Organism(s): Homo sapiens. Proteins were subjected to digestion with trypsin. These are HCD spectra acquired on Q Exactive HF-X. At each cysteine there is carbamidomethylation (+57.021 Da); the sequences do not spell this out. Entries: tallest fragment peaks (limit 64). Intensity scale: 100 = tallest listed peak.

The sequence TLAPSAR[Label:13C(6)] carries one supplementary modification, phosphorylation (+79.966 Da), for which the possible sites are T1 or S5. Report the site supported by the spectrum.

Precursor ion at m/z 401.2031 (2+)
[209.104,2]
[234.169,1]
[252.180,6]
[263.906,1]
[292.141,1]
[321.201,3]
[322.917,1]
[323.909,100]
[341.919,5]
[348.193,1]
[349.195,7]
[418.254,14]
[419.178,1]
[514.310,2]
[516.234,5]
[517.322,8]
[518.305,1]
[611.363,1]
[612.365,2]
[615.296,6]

Fits S5, not T1: y3 at 419.178 and y4 at 516.234. The site is S5, that is, TLAPS[Phospho]AR[Label:13C(6)].

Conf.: 0.98
Fragment assignments:
252.180 y2
321.201 y3-H3PO4
418.254 y4-H3PO4
419.178 y3
516.234 y4